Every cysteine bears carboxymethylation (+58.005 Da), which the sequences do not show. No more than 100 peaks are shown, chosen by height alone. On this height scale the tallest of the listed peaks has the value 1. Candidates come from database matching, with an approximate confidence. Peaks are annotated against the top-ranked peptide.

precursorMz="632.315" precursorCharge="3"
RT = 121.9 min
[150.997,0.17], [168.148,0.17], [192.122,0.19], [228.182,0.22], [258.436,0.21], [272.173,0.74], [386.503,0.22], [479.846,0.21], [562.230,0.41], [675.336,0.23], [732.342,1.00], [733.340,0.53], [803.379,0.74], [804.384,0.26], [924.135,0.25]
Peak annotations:
ion	m/z
y2	272.173
y4	562.230
y6	732.342
y7	803.379
y6 M+1	733.340
y7 M+1	804.384
Candidate: ETCLITFLLAGIECPR (90%)
Mods: only the fixed ones
Formula: C83H135N19O27S2
Calculated monoisotopic mass: 1893.9216 Da
Share of listed intensity explained: 66%
Bonds covered: 4 of 15
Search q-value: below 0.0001
Protein: Staphylococcal nuclease domain-containing protein 1 (Snd1, Q78PY7)
Residues: 547-562
Stretches of unproven order: E1-L9, G11-I12, E13-C14, P15-R16

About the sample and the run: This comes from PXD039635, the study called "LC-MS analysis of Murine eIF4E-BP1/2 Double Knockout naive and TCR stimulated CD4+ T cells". The sample originates from Mus musculus. Sample conditions: material: CD4+ T cells. Enzymatic digestion was performed using trypsin. Measurements were performed with Orbitrap Fusion as the instrument.